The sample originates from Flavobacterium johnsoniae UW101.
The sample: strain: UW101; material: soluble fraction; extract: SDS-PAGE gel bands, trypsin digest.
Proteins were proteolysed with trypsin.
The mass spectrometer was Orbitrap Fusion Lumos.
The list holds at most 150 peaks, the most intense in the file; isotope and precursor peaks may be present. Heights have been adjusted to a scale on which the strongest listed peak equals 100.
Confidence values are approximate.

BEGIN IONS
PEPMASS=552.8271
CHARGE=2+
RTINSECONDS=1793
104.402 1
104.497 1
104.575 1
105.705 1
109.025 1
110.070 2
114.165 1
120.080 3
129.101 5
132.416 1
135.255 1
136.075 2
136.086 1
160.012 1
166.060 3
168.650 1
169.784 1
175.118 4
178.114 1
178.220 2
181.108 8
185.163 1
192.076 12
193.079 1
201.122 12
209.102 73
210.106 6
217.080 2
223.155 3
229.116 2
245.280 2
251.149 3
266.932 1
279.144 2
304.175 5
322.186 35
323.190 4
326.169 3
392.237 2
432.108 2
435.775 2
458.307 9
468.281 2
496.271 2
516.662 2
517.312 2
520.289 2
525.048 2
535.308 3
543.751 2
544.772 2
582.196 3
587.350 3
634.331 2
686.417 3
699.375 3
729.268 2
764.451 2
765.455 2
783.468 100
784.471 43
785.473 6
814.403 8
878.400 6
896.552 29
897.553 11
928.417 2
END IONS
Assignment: AHLPVEGLIR, probability 0.99
Explained intensity: 79%; Bonds covered: 7 of 9; Protein match: Proline dehydrogenase (Fjoh_2814, A5FG39); Position in protein: 49-58; Species: Flavobacterium johnsoniae
Peaks accounted for: 175.118 (y1 +R) | 458.307 (y4 +GLI) | 587.350 (y5 +E) | 686.417 (y6 +V) | 783.468 (y7 +P) | 392.237 (y7++) | 896.552 (y8 +L) | 517.312 (y9++ +H) | 209.102 (b2 +AH) | 322.186 (b3 +L) | 765.455 (y7-H2O) | 304.175 (b3-H2O) | 181.108 (a2) | 201.122 (internal VE-CO) | 223.155 (internal HL-CO) | 229.116 (internal VE) | 251.149 (internal HL) | 326.169 (internal PVE) | 496.271 (internal PVEGL) | 110.070 (immonium H) | 210.106 (b2 M+1) | 323.190 (b3 M+1) | 784.471 (y7 M+1) | 785.473 (y7 M+2) | 897.553 (y8 M+1)